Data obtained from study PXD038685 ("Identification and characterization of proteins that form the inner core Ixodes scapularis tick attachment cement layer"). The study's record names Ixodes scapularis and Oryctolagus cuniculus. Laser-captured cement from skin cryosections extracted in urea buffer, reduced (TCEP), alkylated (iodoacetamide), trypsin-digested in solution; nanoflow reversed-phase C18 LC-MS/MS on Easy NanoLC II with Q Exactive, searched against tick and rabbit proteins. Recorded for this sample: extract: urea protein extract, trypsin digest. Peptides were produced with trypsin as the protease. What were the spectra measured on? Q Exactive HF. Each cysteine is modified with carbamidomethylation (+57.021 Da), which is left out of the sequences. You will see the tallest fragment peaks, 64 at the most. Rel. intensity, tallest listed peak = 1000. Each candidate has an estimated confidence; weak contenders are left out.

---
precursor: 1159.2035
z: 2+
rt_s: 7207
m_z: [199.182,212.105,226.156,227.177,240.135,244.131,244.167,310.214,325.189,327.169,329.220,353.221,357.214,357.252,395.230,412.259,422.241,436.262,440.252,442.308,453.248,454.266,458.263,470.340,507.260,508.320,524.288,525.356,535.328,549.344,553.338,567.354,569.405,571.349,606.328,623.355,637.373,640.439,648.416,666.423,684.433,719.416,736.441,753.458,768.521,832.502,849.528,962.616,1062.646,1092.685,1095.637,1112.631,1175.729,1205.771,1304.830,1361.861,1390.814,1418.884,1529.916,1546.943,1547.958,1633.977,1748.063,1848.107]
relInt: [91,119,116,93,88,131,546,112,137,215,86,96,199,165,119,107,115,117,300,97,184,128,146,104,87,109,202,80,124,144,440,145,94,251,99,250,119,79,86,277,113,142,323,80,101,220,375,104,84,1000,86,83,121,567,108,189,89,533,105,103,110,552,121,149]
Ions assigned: 199.182 is a2, 212.105 is PN internal, 226.156 is y2-H2O, 227.177 is b2, 244.131 is SGV internal, 244.167 is y2, 310.214 is VLP internal, 325.189 is LPN internal, 353.221 is b4-H2O, 357.214 is LSGV internal, 357.252 is y3, 412.259 is IQAV internal, 453.248 is PNIQ internal, 470.340 is y4, 524.288 is PNIQA internal, 553.338 is b6-H2O, 569.405 is y5, 571.349 is b6, 623.355 is PNIQAV internal, 640.439 is y6, 666.423 is b7-H2O, 684.433 is b7, 753.458 is b8-H2O, 1092.685 is y10, 1112.631 is b12, 1205.771 is y11, 1304.830 is y12, 1361.861 is y13, 1418.884 is y14, 1529.916 is y15-NH3, 1546.943 is y15, 1547.958 is y15 M+1, 1633.977 is y16, 1848.107 is y18
Proposed sequence: LLSGVTISQGGVLPNIQAVLLPK
Conf.: secure
Other candidates: none close
Formula: C106H185N27O30
Theoretical neutral mass: 2316.3781 Da
Mass error: +6.2 ppm
Order taken from the database: S3-V5, P14-Q17, P22-K23